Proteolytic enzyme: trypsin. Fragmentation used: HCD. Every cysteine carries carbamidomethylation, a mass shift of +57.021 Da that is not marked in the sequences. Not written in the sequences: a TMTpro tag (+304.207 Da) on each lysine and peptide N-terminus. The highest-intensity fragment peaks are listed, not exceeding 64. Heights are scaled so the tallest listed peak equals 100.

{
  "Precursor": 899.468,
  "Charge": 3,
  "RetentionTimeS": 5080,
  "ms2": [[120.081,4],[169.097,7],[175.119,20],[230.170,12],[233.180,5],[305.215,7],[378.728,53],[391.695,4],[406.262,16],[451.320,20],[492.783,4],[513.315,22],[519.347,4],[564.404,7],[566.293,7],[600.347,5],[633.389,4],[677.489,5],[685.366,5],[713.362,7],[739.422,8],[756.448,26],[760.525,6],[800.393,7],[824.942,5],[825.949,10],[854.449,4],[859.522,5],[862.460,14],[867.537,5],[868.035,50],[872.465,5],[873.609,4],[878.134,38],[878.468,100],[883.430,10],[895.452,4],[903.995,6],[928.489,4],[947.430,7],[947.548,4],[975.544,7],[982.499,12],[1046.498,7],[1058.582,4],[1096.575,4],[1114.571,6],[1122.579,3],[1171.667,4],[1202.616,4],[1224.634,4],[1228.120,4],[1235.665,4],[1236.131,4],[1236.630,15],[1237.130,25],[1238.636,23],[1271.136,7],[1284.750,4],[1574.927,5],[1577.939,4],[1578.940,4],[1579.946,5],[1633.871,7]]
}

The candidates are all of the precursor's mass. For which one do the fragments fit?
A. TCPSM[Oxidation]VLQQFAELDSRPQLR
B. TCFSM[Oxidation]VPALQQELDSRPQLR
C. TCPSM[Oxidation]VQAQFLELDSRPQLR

Choice B (TCFSM[Oxidation]VPALQQELDSRPQLR). Number of matched b and y ions: 7 for A, 13 for B and 7 for C.

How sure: 99%
Annotated peaks:
- y_1, 175.119
- y_4, 513.315
- y_6, 756.448
- y_6++, 378.728
- y_8++, 492.783
- y_11++, 685.366
- y_14++, 825.949
- b_1, 406.262
- b_2, 566.293
- b_3, 713.362
- b_4, 800.393
- b_5, 947.430
- b_6, 1046.498
- y_6-NH3, 739.422
- y_7-NH3, 854.449
- y_9-NH3, 1096.575
- y_10-NH3, 1224.634
- y_14-NH3, 1633.871
- b_5-CH4SO, 883.430
- b_6-CH4SO, 982.499
- parent-CH4SO+++, 878.134
- imm(F), 120.081
- intact tag, 305.215
- parent-CH4SO+++ 13C, 878.468
Another precursor seems to contribute: TLNNDIM[Oxidation]LIK (2+, m/z 900.03): y_1 451.320, b_2 519.347, y_2 564.404, b_3 633.389, y_3 677.489, b_5 862.460, b_6 975.544, b_7 1122.579, b_8 1235.665